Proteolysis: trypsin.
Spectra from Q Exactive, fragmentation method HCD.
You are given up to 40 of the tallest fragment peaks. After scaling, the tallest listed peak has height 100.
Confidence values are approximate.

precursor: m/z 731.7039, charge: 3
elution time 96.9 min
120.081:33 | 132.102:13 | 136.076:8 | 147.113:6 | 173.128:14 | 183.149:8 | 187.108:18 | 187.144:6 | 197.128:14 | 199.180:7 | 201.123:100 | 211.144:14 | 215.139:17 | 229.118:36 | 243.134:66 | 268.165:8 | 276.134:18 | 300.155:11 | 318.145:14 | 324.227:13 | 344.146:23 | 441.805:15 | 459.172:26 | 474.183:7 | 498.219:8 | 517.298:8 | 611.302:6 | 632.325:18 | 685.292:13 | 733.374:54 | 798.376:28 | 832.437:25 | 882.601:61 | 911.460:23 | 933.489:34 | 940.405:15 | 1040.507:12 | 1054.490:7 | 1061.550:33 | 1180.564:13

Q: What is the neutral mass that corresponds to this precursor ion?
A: Neutral mass = 3 × (m/z − 1.00728) = 2192.090 Da.

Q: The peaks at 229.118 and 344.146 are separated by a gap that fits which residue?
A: Gap of 115.028 observed, consistent with residue mass 115.027 for aspartate (D).

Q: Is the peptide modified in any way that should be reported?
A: None to report.

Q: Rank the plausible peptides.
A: DLDDLATLFQGATVTDEQIK, probability 99%

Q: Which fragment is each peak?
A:
- immonium F, 120.081
- y1, 147.113
- TL-CO internal, 187.144
- TL-H2O internal, 197.128
- a2, 201.123
- TL internal, 215.139
- b2, 229.118
- FQ internal, 276.134
- DLA internal, 300.155
- b3, 344.146
- b4, 459.172
- TDEQ internal, 474.183
- y4, 517.298
- y5, 632.325
- y6, 733.374
- y7, 832.437
- y8, 933.489
- y10, 1061.550
Probable co-eluting peptide: VDHGFEILEGTLPLLITVVK (3+), giving b6 685.292, b7 798.376, y8 882.601, b8 911.460, b9 1040.507